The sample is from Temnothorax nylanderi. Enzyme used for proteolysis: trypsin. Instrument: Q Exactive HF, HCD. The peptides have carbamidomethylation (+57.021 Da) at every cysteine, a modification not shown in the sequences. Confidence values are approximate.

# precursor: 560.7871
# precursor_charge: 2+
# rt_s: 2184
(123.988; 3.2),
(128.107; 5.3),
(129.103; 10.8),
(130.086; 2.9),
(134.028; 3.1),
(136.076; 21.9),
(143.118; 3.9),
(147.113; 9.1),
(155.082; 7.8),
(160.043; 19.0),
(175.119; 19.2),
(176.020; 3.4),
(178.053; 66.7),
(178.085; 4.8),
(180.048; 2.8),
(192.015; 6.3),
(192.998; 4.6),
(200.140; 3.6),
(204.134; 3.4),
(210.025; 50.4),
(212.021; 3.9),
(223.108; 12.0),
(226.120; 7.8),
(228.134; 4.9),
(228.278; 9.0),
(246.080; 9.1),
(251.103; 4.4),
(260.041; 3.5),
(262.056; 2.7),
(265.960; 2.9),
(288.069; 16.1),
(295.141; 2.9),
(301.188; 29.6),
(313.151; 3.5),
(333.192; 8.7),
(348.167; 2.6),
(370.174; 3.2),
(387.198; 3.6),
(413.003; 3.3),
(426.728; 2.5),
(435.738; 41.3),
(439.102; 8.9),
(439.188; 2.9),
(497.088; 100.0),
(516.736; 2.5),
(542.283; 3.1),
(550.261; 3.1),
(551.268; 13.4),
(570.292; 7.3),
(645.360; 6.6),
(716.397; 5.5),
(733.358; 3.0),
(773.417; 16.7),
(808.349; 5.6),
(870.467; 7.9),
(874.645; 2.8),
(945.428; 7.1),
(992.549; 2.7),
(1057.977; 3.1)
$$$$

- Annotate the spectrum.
  147.113 is y1 +K; 204.134 is y2 +G; 301.188 is y3 +P; 645.360 is y7; 716.397 is y8 +A; 773.417 is y9 +G; 870.467 is y10 +P; 435.738 is y10 2+; 251.103 is b2 +YS; 129.103 is y1-H2O; 130.086 is y1-NH3; 223.108 is a2; 226.120 is int(PGA); 313.151 is int(SPGA); 370.174 is int(PGASG); 136.076 is Imm-Y

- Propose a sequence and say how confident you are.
  YSPGASGSLPGK
ID confidence: near certain
Other candidates: nothing close

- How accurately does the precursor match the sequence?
  Taking 560.7853 as the calculated m/z, the error equals +3.2 ppm.